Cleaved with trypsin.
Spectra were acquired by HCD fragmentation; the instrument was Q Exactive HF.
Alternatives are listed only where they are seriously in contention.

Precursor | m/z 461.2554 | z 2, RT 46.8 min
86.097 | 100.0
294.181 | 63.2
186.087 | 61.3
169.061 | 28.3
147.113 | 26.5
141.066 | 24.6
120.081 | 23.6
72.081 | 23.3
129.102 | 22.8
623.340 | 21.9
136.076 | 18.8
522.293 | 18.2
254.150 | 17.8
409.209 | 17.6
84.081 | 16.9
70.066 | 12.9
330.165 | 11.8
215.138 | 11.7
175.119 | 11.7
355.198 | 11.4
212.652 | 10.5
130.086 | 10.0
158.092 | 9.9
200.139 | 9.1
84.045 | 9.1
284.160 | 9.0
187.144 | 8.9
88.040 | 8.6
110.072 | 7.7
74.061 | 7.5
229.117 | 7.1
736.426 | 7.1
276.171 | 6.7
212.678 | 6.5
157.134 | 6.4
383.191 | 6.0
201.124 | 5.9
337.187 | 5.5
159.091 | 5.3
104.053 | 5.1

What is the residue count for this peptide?
It has 8 residues.

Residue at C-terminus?
K, lysine.

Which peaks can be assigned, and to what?
y1 +K 147.113; y2 +F 294.181; y3 +D 409.209; y4 +L 522.293; y5 +T 623.340; y6 +L 736.426; b2 +AN 186.087; y1-H2O 129.102; y1-NH3 130.086; y2-H2O 276.171; b2-NH3 169.061; b4-NH3 383.191; a2 158.092; int(LT-CO) 187.144; int(LD-CO) 201.124; int(LT) 215.138; int(LD) 229.117; int(TLD) 330.165; immonium T 74.061; immonium K-NH3 84.081; immonium L/I 86.097; immonium D 88.040; immonium F 120.081

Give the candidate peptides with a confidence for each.
ANLTLDFK
Certainty: very high, 99%
Runners-up: none close

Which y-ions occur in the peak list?
y1, y2, y3, y4, y5 and y6.